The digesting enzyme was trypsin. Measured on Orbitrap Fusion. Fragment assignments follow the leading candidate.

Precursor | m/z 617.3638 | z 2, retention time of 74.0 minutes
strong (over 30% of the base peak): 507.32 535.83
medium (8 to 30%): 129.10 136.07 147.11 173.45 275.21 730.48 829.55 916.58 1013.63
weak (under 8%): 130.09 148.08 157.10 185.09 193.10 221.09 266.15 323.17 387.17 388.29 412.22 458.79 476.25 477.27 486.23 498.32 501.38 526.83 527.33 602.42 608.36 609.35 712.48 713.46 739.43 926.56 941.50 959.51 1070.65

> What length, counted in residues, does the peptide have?
11 residues in total.

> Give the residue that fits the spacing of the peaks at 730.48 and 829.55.
The spacing of 99.07 matches valine (V), whose residue mass is 99.07.

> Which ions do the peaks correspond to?
147.11 [y1 +K], 275.21 [y2 +K], 388.29 [y3 +L], 501.38 [y4 +L], 602.42 [y5 +T], 730.48 [y6 +Q], 829.55 [y7 +V], 916.58 [y8 +S], 458.79 [y8++], 1013.63 [y9 +P], 507.32 [y9++], 1070.65 [y10 +G], 535.83 [y10++], 221.09 [b2 +YG], 959.51 [b9], 129.10 [y1-H2O], 130.09 [y1-NH3], 712.48 [y6-H2O], 713.46 [y6-NH3], 498.32 [y9-H2O++], 526.83 [y10-H2O++], 387.17 [b4-H2O], 486.23 [b5-H2O], 941.50 [b9-H2O], 193.10 [a2], 608.36 [precursor-H2O++], 157.10 [internal-PS-CO], 185.09 [internal-PS], 412.22 [internal-PSVQ], 136.07 [immonium Y], 527.33 [y10-H2O++ iso1]

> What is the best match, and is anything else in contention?
YGPSVQTLLKK
Assignment confidence: firm, 99%

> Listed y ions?
y1, y2, y3, y4, y5, y6, y7, y8, y9 and y10.

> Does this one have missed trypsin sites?
Cleavage did not occur after K10; the total is 1.